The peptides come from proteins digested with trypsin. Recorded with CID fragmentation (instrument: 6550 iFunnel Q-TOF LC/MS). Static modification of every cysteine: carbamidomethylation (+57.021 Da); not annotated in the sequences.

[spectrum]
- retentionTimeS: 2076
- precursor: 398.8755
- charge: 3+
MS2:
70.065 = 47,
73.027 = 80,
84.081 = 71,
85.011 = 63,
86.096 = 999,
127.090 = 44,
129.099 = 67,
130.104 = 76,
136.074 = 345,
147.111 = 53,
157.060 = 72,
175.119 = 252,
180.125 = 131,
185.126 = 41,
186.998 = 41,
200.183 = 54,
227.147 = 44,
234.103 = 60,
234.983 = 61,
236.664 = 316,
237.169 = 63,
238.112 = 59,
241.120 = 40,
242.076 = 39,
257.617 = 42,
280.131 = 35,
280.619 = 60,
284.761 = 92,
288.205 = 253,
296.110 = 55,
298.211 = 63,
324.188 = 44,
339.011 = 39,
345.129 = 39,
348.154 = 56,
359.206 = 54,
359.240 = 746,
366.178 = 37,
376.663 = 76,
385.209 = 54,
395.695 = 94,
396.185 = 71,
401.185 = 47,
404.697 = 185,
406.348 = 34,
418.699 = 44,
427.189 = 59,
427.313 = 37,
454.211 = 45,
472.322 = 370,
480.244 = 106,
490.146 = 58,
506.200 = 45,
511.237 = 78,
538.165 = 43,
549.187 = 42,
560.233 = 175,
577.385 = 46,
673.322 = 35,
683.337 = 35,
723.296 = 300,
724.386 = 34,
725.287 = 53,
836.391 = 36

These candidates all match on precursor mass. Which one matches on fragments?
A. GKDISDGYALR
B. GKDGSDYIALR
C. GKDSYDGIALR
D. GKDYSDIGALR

B, that is, GKDGSDYIALR. b and y ions matched: 8 for A, 12 for B, 10 for C and 7 for D.

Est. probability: 0.99
Matched peaks: 84.081 imm(K-17); 86.096 imm(L/I); 136.074 imm(Y); 175.119 y1; 180.125 y3^2; 236.664 y4^2; 280.619 b6^2; 288.205 y2; 298.211 IAL internal; 359.240 y3; 418.699 b8^2; 427.189 b5-18; 454.211 b9^2; 472.322 y4; 560.233 b6; 723.296 b7; 836.391 b8